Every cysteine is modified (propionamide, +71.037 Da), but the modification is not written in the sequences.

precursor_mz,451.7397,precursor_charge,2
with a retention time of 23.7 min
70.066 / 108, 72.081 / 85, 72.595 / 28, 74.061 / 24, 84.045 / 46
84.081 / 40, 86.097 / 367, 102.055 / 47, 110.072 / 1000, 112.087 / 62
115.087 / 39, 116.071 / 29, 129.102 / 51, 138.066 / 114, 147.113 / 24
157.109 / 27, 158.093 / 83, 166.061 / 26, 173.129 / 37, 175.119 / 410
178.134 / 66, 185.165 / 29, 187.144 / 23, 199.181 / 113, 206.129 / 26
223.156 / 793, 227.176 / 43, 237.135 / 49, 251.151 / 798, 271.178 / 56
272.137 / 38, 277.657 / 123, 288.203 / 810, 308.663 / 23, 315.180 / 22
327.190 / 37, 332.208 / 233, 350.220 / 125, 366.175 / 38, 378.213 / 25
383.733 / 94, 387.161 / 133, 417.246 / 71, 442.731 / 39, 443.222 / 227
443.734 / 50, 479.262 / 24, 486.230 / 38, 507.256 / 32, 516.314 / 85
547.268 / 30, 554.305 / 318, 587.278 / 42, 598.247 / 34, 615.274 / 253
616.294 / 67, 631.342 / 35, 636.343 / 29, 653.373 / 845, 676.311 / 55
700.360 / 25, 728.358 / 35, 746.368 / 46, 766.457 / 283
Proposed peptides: {"RDDVELR": "very high"}
PTMs: none
Calculated mass: 901.4617 Da
Precursor mass error: +3.4 ppm
Share of listed intensity explained: 34%
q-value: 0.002
Protein: Fumarylacetoacetase (FAH, A5PKH3)
Protein's organism: Bos taurus
Observed mass: 901.465 Da
Termini: one end was not made by the enzyme
Residues the ladder does not order: none
Ions assigned: y1 = 175.119, y2 = 288.203, y3 = 417.246, y4 = 516.314, y5 = 631.342, y6 = 746.368, b2 = 272.137, b3 = 387.161, b4 = 486.230, b5 = 615.274, b6 = 728.358, y1-H2O = 157.109, y1-NH3 = 158.093, y2-NH3 = 271.178, b5-NH3 = 598.247, a5 = 587.278, a6 = 700.360, precursor-H2O^2 = 442.731, precursor-NH3^2 = 443.222, immonium V = 72.081, immonium E-H2O = 84.045, immonium L/I = 86.097, immonium E = 102.055, immonium R-NH3 = 112.087

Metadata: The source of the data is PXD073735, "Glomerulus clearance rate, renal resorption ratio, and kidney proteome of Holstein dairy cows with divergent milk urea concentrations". This one is from Bos taurus. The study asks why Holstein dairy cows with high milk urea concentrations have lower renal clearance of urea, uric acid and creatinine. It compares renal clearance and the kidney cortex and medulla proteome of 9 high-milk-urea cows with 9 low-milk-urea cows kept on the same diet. Recorded for this sample: strain: German Holstein; material: kidney cortex and medulla; medium: total mixed ration, 15% crude protein. enzyme=trypsin. What were the spectra measured on? Q Exactive HF.